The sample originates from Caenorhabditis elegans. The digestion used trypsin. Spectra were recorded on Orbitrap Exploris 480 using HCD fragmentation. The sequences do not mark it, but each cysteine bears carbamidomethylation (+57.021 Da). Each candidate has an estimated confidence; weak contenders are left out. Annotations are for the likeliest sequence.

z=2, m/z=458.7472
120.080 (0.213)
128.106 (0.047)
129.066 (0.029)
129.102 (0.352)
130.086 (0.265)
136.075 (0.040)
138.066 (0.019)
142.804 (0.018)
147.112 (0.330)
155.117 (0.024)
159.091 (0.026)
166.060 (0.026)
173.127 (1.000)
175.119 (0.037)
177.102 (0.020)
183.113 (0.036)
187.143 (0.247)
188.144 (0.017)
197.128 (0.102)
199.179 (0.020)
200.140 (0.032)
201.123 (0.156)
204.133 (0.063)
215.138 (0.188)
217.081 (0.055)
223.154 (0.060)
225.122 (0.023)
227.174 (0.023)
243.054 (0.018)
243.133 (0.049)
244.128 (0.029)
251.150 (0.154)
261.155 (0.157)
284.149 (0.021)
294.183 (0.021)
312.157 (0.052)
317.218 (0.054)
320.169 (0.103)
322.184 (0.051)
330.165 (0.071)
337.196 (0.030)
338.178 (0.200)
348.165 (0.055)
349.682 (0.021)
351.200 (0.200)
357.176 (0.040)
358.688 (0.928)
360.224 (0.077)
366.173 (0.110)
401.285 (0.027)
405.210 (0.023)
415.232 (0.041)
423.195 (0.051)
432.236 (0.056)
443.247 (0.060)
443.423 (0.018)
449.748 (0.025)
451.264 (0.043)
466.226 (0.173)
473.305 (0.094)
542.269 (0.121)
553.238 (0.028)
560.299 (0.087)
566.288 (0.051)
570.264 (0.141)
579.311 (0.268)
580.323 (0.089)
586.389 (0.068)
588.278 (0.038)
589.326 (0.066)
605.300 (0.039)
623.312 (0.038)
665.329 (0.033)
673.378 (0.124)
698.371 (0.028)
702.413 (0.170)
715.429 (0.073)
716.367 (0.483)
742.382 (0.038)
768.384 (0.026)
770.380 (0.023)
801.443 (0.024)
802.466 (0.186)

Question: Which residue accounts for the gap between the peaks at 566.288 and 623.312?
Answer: Gap: 57.024 | Match: glycine (G) | Residue mass: 57.021

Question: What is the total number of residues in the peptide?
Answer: Length: 8 residues.

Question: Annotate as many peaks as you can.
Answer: 173.127: a2, 358.688: y6(2+), 716.367: y6, 129.102: y1-18, 147.112: y1, 579.311: y5, 130.086: y1-17, 120.080: Imm-F, 351.200: y3, 338.178: b3, 466.226: y4, 201.123: b2, 251.150: IH internal, 366.173: HLD internal, 320.169: b3-18, 223.154: IH-28 internal, 312.157: b6(2+), 566.288: b5, 423.195: HLDG internal, 451.264: b4, 415.232: y7(2+), 605.300: b6-18, 742.382: a7, 623.312: b6, 183.113: b2-18, 449.748: prec-18(2+), 770.380: b7, 294.183: y2, 349.682: y6-18(2+)

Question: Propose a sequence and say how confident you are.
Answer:
  SIHLDGFK (confidence 99%)

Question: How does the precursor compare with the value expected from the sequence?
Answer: -1.7 ppm, based on a calculated m/z of 458.7480.